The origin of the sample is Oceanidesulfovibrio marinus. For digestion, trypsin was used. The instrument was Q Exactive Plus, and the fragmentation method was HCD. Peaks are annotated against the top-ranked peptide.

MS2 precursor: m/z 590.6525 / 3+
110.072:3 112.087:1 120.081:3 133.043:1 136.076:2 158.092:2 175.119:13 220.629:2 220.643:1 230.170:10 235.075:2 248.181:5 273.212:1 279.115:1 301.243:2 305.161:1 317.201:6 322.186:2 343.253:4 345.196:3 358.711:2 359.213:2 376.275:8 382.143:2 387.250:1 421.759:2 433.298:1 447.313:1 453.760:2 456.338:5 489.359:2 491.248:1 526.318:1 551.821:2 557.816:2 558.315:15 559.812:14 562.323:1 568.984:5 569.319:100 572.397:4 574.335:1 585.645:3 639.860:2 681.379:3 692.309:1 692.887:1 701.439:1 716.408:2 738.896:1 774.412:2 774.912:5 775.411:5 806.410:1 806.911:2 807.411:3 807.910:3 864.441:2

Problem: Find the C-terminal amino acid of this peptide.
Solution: It is arginine (R).

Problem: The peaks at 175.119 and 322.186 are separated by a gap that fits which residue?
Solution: Peak-to-peak difference 147.067; matches phenylalanine (F), residue mass 147.068.

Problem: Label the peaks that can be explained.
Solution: 175.119 = y1, 322.186 = y2, 864.441 = y7, 639.860 = y9++, 345.196 = b1, 453.760 = b4++, 551.821 = b6++, 681.379 = b8++, 158.092 = y1-NH3, 305.161 = y2-NH3, 317.201 = a1, 569.319 = prec-CH4SO+++, 112.087 = imm(R-NH3), 120.081 = imm(F), 133.043 = imm(C(cam)), 230.170 = tag ion

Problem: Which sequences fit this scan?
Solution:
- [TMT6plex]-DM[Oxidation]GK[TMT6plex]PVVC[Carbamidomethyl]SFR (99%)